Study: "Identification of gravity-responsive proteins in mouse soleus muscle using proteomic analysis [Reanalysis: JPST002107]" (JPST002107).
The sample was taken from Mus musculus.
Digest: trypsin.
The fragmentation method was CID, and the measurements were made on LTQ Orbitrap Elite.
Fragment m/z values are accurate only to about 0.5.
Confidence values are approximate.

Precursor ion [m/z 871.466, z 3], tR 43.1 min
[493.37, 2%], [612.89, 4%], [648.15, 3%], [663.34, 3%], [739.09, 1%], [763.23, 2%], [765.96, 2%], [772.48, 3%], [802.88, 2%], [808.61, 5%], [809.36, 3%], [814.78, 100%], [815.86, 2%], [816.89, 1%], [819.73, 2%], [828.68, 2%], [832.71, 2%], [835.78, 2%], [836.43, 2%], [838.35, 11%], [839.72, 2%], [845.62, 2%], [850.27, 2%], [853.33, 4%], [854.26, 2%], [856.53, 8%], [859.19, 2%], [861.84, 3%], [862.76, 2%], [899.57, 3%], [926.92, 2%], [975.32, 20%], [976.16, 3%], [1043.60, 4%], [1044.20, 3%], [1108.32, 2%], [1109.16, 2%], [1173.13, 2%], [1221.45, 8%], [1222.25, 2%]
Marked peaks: 975.32 is y17²⁺, 1044.20 is y18²⁺ +H, 814.78 is y21³⁺ +PEE, 838.35 is y22³⁺ +A, 663.34 is b6, 856.53 is b16²⁺
Peptide call: VAPEEHPTLLTEAPLNPK(cm)ANREK
Probability correct: 60%
Other possibilities: VAPEEHPTLLTEAPLNPKANREK(cm) (confidence 5%); another sequence or form (confidence 35%)
The doubt is over which residue is modified.
Observed mass: 2611.376 Da